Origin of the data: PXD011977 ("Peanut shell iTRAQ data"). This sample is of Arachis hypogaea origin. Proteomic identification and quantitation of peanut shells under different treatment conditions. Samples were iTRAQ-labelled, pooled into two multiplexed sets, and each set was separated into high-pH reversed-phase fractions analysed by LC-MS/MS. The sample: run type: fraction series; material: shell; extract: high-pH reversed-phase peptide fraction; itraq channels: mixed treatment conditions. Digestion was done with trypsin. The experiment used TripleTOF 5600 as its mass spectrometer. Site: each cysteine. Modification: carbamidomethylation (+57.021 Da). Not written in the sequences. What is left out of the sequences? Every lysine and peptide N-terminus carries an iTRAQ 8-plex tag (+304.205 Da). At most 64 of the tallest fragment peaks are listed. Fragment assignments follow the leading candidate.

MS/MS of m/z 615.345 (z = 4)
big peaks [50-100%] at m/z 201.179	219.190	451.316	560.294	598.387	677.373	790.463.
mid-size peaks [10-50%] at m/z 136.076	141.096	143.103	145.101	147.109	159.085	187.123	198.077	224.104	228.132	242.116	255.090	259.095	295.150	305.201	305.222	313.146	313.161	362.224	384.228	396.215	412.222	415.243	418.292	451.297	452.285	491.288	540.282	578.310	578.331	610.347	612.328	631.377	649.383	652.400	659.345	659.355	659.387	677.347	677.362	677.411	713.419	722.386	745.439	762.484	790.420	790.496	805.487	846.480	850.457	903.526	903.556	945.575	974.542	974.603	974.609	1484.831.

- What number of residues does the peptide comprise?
  18 residues long.

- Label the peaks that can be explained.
  y1 +K = 451.316; y2 +F = 598.387; y3 +F = 745.439; y4 +T = 846.480; y5 +V = 945.575; y11 = 1484.831; b1 +G = 362.224; b2 +E = 491.288; b3 +S = 578.310; b4 +V = 677.373; b5 +I = 790.463; b6 +L = 903.556; b7 +A = 974.603; y4-17^2 = 415.243; y7-17^2 = 578.331; b3-18 = 560.294; b4-18 = 659.355; a4 = 649.383; internal PGS-18 = 224.104; internal PGS = 242.116; internal APGS = 313.146; internal PGSAV = 412.222; internal PGSAVQ = 540.282

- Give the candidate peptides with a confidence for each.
  GESVILAPGSAVQVTFFK, secure

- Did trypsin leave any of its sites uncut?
  None were missed.

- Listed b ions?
  b1, b2, b3, b4, b5, b6 and b7.